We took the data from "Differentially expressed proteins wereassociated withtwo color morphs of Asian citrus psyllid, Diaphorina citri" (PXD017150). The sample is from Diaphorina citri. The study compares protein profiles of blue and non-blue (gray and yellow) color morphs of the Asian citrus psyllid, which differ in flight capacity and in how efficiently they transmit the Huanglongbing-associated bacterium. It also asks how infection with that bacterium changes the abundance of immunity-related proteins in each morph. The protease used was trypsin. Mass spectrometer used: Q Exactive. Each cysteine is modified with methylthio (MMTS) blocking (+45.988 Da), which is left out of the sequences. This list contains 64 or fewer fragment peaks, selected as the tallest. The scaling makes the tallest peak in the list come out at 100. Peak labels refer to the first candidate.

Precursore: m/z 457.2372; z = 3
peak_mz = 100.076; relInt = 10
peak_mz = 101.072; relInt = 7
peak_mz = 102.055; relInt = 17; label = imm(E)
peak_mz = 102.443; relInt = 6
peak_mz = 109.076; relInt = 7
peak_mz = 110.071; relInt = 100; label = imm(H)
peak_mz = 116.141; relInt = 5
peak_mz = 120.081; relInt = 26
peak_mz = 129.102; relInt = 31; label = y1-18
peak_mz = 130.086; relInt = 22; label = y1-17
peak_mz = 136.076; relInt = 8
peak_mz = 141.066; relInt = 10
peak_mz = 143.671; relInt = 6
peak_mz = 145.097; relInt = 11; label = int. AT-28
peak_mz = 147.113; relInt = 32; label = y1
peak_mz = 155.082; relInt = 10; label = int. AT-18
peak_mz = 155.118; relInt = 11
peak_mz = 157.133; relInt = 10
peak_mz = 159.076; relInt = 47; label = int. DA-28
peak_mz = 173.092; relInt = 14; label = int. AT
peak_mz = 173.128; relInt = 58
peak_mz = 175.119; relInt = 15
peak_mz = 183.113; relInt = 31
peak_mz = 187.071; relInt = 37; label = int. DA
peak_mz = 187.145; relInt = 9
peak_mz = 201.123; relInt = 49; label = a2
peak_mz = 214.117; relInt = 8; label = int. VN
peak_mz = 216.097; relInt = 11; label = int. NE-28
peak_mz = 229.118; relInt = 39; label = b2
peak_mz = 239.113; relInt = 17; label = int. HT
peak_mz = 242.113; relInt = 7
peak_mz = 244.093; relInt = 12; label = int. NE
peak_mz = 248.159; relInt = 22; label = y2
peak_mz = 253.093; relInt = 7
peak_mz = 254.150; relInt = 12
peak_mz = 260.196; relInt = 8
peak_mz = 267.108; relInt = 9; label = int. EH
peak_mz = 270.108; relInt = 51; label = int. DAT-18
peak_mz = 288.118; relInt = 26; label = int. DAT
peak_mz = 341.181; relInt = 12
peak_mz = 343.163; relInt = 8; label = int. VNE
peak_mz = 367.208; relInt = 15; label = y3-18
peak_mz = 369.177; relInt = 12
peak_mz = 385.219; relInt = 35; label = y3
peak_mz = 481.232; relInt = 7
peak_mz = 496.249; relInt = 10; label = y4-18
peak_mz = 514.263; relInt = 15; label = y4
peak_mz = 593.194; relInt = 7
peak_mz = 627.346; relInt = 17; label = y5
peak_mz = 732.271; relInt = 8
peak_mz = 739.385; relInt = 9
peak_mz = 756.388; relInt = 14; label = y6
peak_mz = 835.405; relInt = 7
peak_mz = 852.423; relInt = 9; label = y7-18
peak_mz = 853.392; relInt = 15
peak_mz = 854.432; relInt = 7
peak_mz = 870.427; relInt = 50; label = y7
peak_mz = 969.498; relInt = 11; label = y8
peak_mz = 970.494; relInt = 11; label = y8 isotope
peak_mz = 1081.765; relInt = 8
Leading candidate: IDATVNELEHTK
ID confidence: 99%
Chemical formula: C58H96N16O22
Theoretical neutral mass: 1368.6885 Da
Bond coverage: 9 of 11
From protein: protein disulfide-isomerase (LOC103513225, A0A3Q0J1G5)
Precursor neutral mass: 1368.690 Da
Residues the ladder does not order: I1-D2, A3-T4